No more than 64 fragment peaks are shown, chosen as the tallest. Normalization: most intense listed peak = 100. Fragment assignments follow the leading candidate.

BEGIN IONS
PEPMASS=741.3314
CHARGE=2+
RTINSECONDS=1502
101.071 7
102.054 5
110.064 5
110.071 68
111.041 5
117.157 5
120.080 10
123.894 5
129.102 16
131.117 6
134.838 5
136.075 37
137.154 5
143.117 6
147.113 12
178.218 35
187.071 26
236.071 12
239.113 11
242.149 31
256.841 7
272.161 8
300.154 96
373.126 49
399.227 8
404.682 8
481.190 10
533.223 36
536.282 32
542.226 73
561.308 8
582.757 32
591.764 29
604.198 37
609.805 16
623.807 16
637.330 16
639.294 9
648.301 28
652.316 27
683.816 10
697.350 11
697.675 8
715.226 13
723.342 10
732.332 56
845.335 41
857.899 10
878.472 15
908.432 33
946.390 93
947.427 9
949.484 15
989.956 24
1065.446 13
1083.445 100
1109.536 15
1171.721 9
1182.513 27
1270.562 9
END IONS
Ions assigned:
m/z 236.07: y2
m/z 373.13: y3
m/z 604.20: y5
m/z 845.34: y7
m/z 946.39: y8
m/z 1083.45: y9
m/z 542.23: y9++
m/z 1182.51: y10
m/z 591.76: y10++
m/z 648.30: y11++
m/z 683.82: y12++
m/z 187.07: b2
m/z 300.15: b3
m/z 399.23: b4
m/z 536.28: b5
m/z 637.33: b6
m/z 878.47: b8
m/z 1109.54: b10
m/z 623.81: b11++
m/z 652.32: b12++
m/z 715.23: y6-NH3
m/z 1065.45: y9-H2O
m/z 533.22: y9-H2O++
m/z 582.76: y10-H2O++
m/z 639.29: y11-H2O++
m/z 272.16: a3
m/z 732.33: precursor-H2O++
m/z 239.11: int(HT)
m/z 242.15: int(LQ)
m/z 101.07: Imm-Q
m/z 110.07: Imm-H
Shortlist:
1) DAIVHTLQAC[Carbamidomethyl]HGC[Carbamidomethyl] [90%]
Modified residues: carbamidomethylation on C10 and carbamidomethylation on C13
Chemical formula: C60H96N20O20S2
Error: -4.6 ppm
Explained intensity: 75%
Cleavages seen: 10 of 12
Observed mass: 1480.648 Da
Specificity: one end was not made by the enzyme
Order taken from the database: L7-Q8, A9-C10

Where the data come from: Synthetic tryptic peptide pools, 1 h LC gradient, Orbitrap Fusion Lumos, DDA with HCD, ion trap CID, ETD fragmentation methods. Conditions of this sample: run type: standard; material: synthetic tryptic peptide pool. Precursor fragmentation: HCD. The sample consists of synthetic peptides.